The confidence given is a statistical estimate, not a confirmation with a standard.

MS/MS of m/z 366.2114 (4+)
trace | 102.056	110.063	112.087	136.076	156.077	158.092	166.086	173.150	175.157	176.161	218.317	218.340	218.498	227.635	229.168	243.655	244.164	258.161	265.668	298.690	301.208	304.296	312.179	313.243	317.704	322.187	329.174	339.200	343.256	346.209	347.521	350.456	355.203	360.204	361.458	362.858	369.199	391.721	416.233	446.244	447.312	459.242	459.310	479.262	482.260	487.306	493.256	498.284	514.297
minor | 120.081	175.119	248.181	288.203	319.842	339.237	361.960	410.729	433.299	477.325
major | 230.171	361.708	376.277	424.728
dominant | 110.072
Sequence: [TMT6plex]-REFGEHTK[TMT6plex]
P(correct): 95%
Competing matches: none found
PTMs: a TMT 6/10/11-plex tag on the N-terminus and a TMT 6/10/11-plex tag on K8
Formula: C59[13C]8H106N16[15N]2O18
Calculated mass: 1460.8142 Da
Error: +1.6 ppm
Matched intensity: 59%
Cleavages seen: 5 of 7
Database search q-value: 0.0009
Measured neutral mass: 1460.816 Da
Peak labels: 110.072 (immonium H), 230.171 (intact tag), 376.277 (y1), 424.728 (b5^2+), 361.708 (prec-H2O^4+), 477.325 (y2), 361.960 (prec-NH3^4+), 120.081 (immonium F), 493.256 (b6^2+), 362.858 (b7^3+), 360.204 (b4^2+), 498.284 (b2-NH3), 298.690 (y3-H2O^2+), 102.056 (immonium E), 459.310 (y2-H2O), 112.087 (immonium R-NH3), 329.174 (b6^3+), 258.161 (b2^2+), 391.721 (y5-H2O^2+)

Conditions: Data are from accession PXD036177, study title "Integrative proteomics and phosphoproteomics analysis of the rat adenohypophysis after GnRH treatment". The sample under study is from Rattus norvegicus. Conditions of this sample: material: adenohypophysis; multiplexed conditions: negative control and GnRH (gonadorelin) treated. Proteins were proteolysed with trypsin. Measured on Q Exactive HF (HCD).